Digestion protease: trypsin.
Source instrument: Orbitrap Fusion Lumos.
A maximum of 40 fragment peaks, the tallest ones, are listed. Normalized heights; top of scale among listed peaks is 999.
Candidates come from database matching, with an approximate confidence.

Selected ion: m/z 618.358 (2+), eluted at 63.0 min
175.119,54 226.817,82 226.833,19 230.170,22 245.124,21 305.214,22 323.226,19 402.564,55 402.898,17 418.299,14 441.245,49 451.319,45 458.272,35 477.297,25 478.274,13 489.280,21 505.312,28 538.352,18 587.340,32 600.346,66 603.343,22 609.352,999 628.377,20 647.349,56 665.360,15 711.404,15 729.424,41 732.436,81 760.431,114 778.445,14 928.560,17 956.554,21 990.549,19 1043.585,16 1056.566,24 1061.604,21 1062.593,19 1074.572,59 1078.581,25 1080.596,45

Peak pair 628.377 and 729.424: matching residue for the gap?
It works out to 101.047, which fits threonine (T) (residue mass 101.048).

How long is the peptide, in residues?
The peptide is 8 residues long.

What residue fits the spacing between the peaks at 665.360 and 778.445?
gap=113.085; residue=leucine or isoleucine (L/I); residue mass=113.084

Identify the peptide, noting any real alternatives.
[TMTpro]-W[Oxidation]TGIPVSR, fairly high, 90%

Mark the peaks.
ion	m/z
y1	175.119
y2-NH3	245.124
intact tag	305.214
y4-NH3	441.245
y4	458.272
precursor-H2O++	609.352
y6	628.377
b3-H2O	647.349
b3	665.360
y7	729.424
b4-H2O	760.431
b4	778.445
b6-H2O	956.554
b7-H2O	1043.585

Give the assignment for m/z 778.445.
The annotation at m/z 778.445 is b4, which stands for the first 4 residues (WTGI), charge 1+.

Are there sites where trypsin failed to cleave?
The peptide contains none.

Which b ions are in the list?
b3 and b4.

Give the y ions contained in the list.
y1, y4, y6 and y7.